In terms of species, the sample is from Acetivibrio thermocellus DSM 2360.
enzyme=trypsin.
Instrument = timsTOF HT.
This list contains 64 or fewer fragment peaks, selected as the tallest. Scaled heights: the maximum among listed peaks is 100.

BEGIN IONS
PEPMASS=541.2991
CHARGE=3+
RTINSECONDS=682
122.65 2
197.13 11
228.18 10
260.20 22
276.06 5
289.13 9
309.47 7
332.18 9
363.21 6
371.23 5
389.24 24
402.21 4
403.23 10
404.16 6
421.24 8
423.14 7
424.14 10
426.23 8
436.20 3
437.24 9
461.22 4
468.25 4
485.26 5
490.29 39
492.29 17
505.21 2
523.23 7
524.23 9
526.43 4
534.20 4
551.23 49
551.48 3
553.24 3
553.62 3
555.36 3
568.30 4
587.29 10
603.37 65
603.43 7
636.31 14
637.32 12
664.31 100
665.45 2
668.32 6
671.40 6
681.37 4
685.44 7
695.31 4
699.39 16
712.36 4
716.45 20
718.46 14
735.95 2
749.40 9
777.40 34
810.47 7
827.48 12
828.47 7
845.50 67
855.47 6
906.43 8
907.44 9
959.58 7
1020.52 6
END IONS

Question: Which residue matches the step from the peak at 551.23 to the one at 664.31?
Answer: They sit 113.08 apart, and that matches leucine or isoleucine (L/I) (residue mass 113.08).

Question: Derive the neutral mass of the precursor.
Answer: It comes to 1620.875 Da, via (m/z − 1.00728) × 3.

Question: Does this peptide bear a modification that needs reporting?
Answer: Yes; carbamidomethylation on C2.

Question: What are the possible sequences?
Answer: KC[+57.0215]DFIIEILTELK
Conf.: 0.99

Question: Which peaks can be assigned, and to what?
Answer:
mz,ion
260.20,y2
276.06,int. C[+57.0215]D
289.13,b2
371.23,y3-H2O
389.24,y3
404.16,b3
490.29,y4
523.23,a4
534.20,b4-NH3
551.23,b4
603.37,y5
664.31,b5
716.45,y6
749.40,a6
777.40,b6
827.48,y7-H2O
828.47,y7-NH3
845.50,y7
906.43,b7
907.44,b7 M+1

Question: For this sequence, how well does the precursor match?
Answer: With a calculated m/z of 541.3005, the error comes to -2.6 ppm.

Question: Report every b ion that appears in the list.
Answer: b2, b3, b4, b5, b6 and b7.

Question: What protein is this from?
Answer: Beta-xylanase (Cthe_1838, A3DGI0), residues 415 to 427.